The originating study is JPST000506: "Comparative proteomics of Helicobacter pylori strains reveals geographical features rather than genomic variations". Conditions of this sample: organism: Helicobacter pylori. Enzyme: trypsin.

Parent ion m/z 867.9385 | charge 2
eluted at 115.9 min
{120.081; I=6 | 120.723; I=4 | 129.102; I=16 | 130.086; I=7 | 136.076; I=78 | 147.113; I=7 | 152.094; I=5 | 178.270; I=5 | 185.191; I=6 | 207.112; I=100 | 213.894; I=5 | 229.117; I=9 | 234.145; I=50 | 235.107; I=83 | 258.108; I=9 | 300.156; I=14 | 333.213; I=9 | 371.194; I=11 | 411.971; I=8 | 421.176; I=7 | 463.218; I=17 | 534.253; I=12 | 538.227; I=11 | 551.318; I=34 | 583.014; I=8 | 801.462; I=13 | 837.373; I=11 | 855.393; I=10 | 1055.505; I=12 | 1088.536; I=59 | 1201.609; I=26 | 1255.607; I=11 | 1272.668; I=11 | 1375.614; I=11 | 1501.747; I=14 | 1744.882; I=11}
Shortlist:
#1 AYLDALGN[Deamidated]DHIAFVSK - 0.95
Formula: C79H119N19O25; Monoisotopic mass: 1733.8625 Da; Precursor mass error: -0.0 ppm; Intensity explained: 81%; Cleavages seen: 10 of 15; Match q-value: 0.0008; Protein match: Cytotoxicity-associated immunodominant antigen (cagA, Q9ZLT1); Residues: 438-453; Taxon: Helicobacter pylori; Order not shown by the fragments: A1-Y2, L3-D4, G7-D9, H10-I11
Peak assignments: 147.113 = y1 | 234.145 = y2 | 333.213 = y3 | 551.318 = y5 | 801.462 = y7 | 1088.536 = y10 | 1201.609 = y11 | 1272.668 = y12 | 235.107 = b2 | 463.218 = b4 | 534.253 = b5 | 1255.607 = b12 | 1501.747 = b14 | 129.102 = y1-H2O | 130.086 = y1-NH3 | 207.112 = a2 | 229.117 = internal-LD | 300.156 = internal-LDA | 120.081 = Imm-F | 136.076 = Imm-Y